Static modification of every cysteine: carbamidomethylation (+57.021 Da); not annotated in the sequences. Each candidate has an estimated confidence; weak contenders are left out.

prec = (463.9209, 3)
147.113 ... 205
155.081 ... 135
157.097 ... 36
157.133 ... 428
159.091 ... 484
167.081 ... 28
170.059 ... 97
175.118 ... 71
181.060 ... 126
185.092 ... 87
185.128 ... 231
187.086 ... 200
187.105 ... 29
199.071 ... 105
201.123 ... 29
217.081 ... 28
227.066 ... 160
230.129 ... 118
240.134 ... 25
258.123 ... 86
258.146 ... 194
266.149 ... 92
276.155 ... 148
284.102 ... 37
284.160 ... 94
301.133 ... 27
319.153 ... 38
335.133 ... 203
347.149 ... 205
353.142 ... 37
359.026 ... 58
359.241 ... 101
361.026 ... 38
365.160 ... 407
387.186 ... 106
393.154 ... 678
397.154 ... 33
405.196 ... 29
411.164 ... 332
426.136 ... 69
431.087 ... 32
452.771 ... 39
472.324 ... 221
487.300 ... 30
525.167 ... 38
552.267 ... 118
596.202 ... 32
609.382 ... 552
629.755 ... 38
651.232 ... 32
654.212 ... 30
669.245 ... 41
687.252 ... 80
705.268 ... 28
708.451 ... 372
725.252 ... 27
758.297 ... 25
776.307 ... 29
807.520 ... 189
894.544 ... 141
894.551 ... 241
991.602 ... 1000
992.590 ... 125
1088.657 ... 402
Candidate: EDGPPSVVHLLAR
Conf.: 99%
Modified residues: none; Share of listed intensity explained: 37%; Bonds covered: 9 of 12; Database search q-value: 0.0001; Source protein: Mediator of RNA polymerase II transcription subunit 7 (let-49, Q95Q17); Order not fixed by the main ion series: E1-G3, L11-A12
Peak labels: 175.12 y1, 359.24 y3, 472.32 y4, 609.38 y5, 708.45 y6, 807.52 y7, 894.55 y8, 991.60 y9, 1088.66 y10, 487.30 y9-H2O 2+, 227.07 b2-H2O, 217.08 a2, 266.15 internal-PSV-H2O, 284.16 internal-PSV

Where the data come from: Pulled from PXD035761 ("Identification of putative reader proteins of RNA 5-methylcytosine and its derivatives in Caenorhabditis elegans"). The sample was obtained from Caenorhabditis elegans. Recorded for this sample: material: whole worm lysate, RNA bait pulldown; time: gravid adult; medium: NGM plates with E. coli HB101. The digesting enzyme was trypsin. Mass spectrometer used: Q Exactive. Fragment peaks have been charge-reduced to 1+ wherever their charge could be determined.